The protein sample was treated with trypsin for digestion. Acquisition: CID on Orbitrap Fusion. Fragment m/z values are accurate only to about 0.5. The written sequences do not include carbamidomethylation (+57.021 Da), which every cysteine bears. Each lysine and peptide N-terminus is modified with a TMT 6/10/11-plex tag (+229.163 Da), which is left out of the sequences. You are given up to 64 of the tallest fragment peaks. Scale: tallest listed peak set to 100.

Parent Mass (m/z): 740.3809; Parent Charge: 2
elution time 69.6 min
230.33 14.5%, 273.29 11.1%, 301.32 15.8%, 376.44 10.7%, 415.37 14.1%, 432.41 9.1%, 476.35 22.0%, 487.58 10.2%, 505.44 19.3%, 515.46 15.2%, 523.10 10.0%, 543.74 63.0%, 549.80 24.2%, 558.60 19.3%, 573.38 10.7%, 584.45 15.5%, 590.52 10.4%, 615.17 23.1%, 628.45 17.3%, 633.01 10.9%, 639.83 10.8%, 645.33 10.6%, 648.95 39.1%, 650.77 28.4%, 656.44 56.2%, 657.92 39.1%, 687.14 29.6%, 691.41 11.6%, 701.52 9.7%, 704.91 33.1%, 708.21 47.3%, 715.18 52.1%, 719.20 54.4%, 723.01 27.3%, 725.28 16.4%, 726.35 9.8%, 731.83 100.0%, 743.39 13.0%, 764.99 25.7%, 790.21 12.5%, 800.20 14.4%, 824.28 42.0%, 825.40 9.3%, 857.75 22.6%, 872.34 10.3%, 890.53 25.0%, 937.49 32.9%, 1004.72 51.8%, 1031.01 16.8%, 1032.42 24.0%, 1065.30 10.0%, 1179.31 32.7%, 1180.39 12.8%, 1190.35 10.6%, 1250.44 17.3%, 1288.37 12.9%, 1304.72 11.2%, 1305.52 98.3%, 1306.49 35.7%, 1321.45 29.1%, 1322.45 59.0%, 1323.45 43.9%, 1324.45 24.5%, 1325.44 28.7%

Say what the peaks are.
p-18^2 at 731.83; b9 at 1305.52; b4 at 656.44; b7 at 1004.72; y6 at 824.28; b9+i at 1306.49; y7 at 937.49; y9 at 1179.31; b6 at 890.53; y3 at 476.35; a4 at 628.45; b1 at 301.32; a3 at 515.46; b2 at 415.37; b5 at 743.39; y9+i at 1180.39; a1 at 273.29; y9^2 or y4 at 590.52; y8 at 1065.30; y6+i at 825.40

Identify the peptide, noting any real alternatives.
* ANQISFNWDR (99%)

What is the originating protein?
Kinase D-interacting substrate of 220 kDa (KIDINS220, Q9ULH0), residues 955 to 964.

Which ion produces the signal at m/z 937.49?
Ion y7 is the peak at m/z 937.49: the last 7 residues (ISFNWDR), charge 1+.